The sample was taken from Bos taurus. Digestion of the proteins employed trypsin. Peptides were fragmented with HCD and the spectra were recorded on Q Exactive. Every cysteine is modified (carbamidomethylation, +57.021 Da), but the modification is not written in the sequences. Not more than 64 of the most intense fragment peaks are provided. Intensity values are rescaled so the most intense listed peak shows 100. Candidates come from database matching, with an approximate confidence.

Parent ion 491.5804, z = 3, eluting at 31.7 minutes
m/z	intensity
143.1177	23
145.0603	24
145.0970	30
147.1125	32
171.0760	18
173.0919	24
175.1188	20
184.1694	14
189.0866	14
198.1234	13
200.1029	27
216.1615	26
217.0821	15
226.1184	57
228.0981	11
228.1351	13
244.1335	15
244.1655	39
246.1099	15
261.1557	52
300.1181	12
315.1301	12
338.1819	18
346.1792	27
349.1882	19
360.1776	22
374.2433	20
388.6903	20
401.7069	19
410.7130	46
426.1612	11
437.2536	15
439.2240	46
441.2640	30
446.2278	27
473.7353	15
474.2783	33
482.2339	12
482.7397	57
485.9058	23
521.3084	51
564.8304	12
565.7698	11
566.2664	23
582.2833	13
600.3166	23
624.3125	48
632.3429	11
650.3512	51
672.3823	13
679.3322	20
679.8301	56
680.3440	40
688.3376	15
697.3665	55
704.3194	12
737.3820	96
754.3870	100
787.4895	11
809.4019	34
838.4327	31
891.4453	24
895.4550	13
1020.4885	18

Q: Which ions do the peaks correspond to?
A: 175.1188 y1, 338.1819 y2, 437.2536 y3, 600.3166 y4, 697.3665 y5, 349.1882 y5++, 754.3870 y6, 891.4453 y7, 446.2278 y7++, 1020.4885 y8, 624.3125 y10++, 688.3376 y11++, 226.1184 b2, 582.2833 b5, 360.1776 b6++, 388.6903 b7++, 680.3440 y5-NH3, 565.7698 y9-H2O++, 566.2664 y9-NH3++, 679.3322 y11-H2O++, 679.8301 y11-NH3++, 198.1234 a2, 485.9058 precursor-NH3+++

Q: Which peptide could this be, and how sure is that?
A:
* PQVQEHGPYVYR (firm)

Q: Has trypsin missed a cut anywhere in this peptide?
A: Zero missed sites.

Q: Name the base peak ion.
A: What appears at m/z 754.3870 is y6, namely the last 6 residues (GPYVYR), charge 1+.